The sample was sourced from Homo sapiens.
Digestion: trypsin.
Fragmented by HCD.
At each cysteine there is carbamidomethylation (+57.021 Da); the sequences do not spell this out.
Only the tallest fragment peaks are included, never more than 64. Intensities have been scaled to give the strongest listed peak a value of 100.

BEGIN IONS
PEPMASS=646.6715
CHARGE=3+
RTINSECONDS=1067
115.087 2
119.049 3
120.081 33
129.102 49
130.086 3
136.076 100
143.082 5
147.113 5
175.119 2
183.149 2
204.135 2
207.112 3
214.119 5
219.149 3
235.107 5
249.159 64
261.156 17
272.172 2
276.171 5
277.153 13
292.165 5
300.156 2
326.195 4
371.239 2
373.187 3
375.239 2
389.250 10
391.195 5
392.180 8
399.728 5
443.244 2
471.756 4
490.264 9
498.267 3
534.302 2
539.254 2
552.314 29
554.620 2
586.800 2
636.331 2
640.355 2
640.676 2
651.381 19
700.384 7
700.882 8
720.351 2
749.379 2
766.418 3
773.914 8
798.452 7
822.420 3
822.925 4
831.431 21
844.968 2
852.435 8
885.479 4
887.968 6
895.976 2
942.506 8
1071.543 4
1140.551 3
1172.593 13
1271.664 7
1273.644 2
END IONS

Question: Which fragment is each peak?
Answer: 136.076 imm(Y); 249.159 a2; 129.102 y1-H2O; 120.081 imm(F); 552.314 y5; 831.431 y15²⁺; 651.381 y6; 261.156 y3; 1172.593 y11; 277.153 b2; 389.250 y4; 490.264 int. DFKV; 942.506 y9; 773.914 y14²⁺; 700.882 y13²⁺ isotope; 392.180 b3; 700.384 y13²⁺; 1271.664 y12; 798.452 y7; 887.968 y16²⁺; 235.107 int. SF; 276.171 int. FK; 292.165 int. YK; 391.195 int. DFK; 147.113 y1; 399.728 y7²⁺; 471.756 y9²⁺; 1071.543 y10; 326.195 y6²⁺; 885.479 y8; 822.925 y15-NH3²⁺; 207.112 int. SF-CO; 1140.551 b10; 822.420 y15-H2O²⁺; 766.418 b6; 130.086 y1-NH3; 443.244 y8²⁺; 636.331 y12²⁺; 371.239 y4-H2O; 375.239 int. FKV; 586.800 y11²⁺; 640.676 p-H2O³⁺; 204.135 y2; 749.379 b6-NH3; 539.254 b4; 554.620 y15³⁺

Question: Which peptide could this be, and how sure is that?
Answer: YLDFKVTEGSFVYKGGK (prob. 99%)